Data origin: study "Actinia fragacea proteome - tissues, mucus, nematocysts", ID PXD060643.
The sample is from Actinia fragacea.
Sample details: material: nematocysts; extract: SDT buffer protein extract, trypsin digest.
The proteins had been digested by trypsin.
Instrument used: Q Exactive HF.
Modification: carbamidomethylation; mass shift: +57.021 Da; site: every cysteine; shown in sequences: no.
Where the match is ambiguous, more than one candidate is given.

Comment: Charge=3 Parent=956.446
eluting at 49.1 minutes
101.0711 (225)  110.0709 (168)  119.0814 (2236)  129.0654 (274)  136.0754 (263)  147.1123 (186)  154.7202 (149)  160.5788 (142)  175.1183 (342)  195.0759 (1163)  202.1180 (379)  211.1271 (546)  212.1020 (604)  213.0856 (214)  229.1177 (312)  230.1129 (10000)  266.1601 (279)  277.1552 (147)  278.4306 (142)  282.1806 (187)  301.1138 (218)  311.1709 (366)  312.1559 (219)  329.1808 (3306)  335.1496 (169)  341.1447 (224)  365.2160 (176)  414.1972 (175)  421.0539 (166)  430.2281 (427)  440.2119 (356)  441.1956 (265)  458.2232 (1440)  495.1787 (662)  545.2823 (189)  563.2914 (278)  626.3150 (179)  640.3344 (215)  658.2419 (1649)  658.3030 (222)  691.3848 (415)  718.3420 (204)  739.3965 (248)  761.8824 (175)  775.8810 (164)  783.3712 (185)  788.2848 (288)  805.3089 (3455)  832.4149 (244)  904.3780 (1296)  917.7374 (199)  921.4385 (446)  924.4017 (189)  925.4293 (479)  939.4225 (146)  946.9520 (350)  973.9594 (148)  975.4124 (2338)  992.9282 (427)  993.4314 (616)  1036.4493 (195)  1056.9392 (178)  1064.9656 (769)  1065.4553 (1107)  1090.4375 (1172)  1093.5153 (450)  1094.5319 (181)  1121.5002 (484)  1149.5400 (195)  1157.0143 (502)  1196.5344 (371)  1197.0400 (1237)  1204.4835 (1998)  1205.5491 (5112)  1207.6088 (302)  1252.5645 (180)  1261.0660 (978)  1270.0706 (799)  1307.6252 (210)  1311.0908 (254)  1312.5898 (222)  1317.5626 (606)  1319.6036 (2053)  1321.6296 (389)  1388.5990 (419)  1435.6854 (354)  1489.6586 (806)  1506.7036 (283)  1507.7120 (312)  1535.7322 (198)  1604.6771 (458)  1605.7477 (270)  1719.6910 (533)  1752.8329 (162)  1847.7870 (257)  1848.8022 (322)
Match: TQVEPALGSHKDDTALNDAVFYCCR (confidence 90%)
Mods: only the fixed ones | Formula: C121H187N35O42S2 | Calculated monoisotopic mass: 2866.3014 Da | Bond coverage: 23 of 24 | Source protein: Vitelline membrane outer layer protein 1 homolog (LOC116292777, A0A6P8HLZ2) | Order taken from the database: T1-Q2
Annotated peaks: 101.0711 immonium Q; 110.0709 immonium H; 136.0754 immonium Y; 175.1183 y1; 202.1180 a2; 212.1020 b2-18; 213.0856 b2-17; 229.1177 int(VE); 230.1129 b2; 266.1601 int(HK); 282.1806 int(PAL); 301.1138 int(NDA); 311.1709 b3-18; 312.1559 b3-17; 329.1808 b3; 335.1496 y2; 414.1972 int(ALND); 430.2281 a4; 440.2119 b4-18; 441.1956 b4-17; 458.2232 b4; 495.1787 y3; 563.2914 int(PALGSH); 626.3150 b6; 658.2419 y4; 739.3965 b7; 775.8810 b15^2; 788.2848 y5-17; 805.3089 y5; 832.4149 b16^2; 904.3780 y6; 924.4017 y15^2; 946.9520 b18^2; 973.9594 b19-17^2; 975.4124 y7; 992.9282 y16^2; 993.4314 y16^2 isotope; 1036.4493 y17^2; 1064.9656 y18^2; 1090.4375 y8; 1121.5002 y19^2; 1157.0143 y20^2; 1196.5344 y21-18^2; 1197.0400 y21-17^2; 1204.4835 y9; 1205.5491 y21^2; 1261.0660 y22-18^2; 1270.0706 y22^2; 1311.0908 y23-17^2; 1317.5626 y10; 1319.6036 y23^2; 1388.5990 y11; 1489.6586 y12; 1604.6771 y13; 1719.6910 y14; 1847.7870 y15; 1848.8022 y15 isotope